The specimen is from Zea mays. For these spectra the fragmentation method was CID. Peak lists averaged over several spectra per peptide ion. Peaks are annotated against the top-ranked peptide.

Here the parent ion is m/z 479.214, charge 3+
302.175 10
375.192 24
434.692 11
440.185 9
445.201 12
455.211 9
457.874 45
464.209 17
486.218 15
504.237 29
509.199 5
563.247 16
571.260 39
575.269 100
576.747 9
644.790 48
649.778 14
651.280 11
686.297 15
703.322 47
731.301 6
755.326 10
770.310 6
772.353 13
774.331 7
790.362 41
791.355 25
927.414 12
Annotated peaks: {"375.192": "y3", "445.201": "b4-CH4SO", "455.211": "y8-H2O++", "457.874": "prec-CH4SO+++", "464.209": "y8++", "486.218": "y4-H2O", "504.237": "y4", "509.199": "b4", "571.260": "y10++", "575.269": "y5", "644.790": "y11++", "686.297": "y6-NH3", "703.322": "y6", "772.353": "y7-H2O", "790.362": "y7", "791.355": "y7 iso1", "927.414": "y8"}
Peptide call: M[Oxidation]FVDHSQAEAER
Assignment confidence: high, 99%
Alternative assignments: none found
Mods: oxidation on M1 | Theoretical neutral mass: 1434.6198 Da | Share of listed intensity explained: 82% | Bond coverage: 8 of 11 | Stretches of unproven order: V3-D4, A10-R12